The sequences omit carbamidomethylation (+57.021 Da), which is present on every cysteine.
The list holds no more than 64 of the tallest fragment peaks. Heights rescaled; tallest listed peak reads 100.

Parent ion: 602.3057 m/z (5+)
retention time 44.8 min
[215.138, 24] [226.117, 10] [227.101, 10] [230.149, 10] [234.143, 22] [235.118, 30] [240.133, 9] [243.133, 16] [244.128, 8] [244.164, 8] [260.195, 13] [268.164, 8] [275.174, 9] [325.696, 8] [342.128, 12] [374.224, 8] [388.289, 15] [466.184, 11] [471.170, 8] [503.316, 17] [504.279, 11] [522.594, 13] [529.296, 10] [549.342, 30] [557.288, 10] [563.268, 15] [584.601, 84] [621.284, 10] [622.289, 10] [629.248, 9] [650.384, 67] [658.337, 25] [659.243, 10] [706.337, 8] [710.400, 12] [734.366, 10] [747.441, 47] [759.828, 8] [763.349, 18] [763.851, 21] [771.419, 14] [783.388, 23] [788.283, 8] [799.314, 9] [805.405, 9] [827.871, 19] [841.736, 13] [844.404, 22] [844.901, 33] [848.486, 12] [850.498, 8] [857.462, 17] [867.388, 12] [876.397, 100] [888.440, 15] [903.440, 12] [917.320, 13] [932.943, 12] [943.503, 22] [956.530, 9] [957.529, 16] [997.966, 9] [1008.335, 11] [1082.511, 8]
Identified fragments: 234.143 is y2+ +SK, 763.349 is y12++, 827.871 is y13++ +E, 876.397 is y14++ +P, 584.601 is y14+++, 932.943 is y15++ +L, 622.289 is y15+++, 1082.511 is y18++ +GLE, 903.440 is y23+++, 844.404 is y14-CH4SO++, 867.388 is y14-H2O++, 342.128 is int PED, 471.170 is int PEDE, 763.851 is y12++ iso1, 844.901 is y14-CH4SO++ iso1
First choice: SLVSVTKEGLELPEDEEEKKKM[Oxidation]EESK, probability 90%
Calculated mass: 3006.4955 Da
Mass error: -1.1 ppm
Cleavages seen: 7 of 25
Neutral mass: 3006.492 Da
Order not shown by the fragments: S1-V3, S4-E8, G9-E11, D15-E24, S25-K26

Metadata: The biological material was derived from Homo sapiens. The sample: strain: MDA-MB-231; material: conditioned medium (secretome); method: SILAC, Q Exactive. The proteins were cleaved with trypsin. Spectra were acquired by HCD fragmentation.